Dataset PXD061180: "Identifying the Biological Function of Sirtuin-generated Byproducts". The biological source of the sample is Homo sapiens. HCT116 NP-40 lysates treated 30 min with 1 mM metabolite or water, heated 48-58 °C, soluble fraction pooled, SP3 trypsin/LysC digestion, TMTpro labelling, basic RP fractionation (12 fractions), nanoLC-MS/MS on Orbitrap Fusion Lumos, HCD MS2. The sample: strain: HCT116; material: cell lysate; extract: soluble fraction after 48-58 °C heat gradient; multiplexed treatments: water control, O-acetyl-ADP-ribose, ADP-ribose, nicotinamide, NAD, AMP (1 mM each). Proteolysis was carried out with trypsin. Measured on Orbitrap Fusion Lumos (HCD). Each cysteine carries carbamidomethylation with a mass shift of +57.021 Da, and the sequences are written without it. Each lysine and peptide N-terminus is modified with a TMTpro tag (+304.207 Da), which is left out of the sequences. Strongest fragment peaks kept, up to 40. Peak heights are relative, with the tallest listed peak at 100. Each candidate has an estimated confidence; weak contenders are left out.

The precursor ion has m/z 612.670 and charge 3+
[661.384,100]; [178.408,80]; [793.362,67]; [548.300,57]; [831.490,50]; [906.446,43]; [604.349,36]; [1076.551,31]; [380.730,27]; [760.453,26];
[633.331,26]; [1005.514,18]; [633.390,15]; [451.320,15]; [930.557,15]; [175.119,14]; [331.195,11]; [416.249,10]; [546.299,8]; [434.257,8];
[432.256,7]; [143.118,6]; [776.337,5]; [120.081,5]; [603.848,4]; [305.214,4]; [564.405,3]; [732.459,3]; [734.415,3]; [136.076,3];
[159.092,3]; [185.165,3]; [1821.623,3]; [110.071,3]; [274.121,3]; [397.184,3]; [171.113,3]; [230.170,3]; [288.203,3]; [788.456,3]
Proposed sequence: ENLVAVLCSNGSIR [99%]
Chemical formula: C71[13C]7H135N21[15N]2O25S
Matched intensity: 71%
Bonds covered: 12 of 13
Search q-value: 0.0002
Taxon: Homo sapiens
Neutral mass: 1834.988 Da
Order not shown by the fragments: G11-S12
Fragment annotation: b3 661.384 | y7 793.362 | b2 548.300 | b5 831.490 | y8 906.446 | y10 1076.551 | b4 760.453 | y6 633.331 | y9 1005.514 | a3 633.390 | b6 930.557 | y1 175.119 | y5 546.299 | b1 434.257 | y4 432.256 | internal-VA-CO 143.118 | y7-NH3 776.337 | intact tag 305.214 | a4 732.459 | internal-LC 274.121 | y7^2 397.184 | internal-VA 171.113 | y2 288.203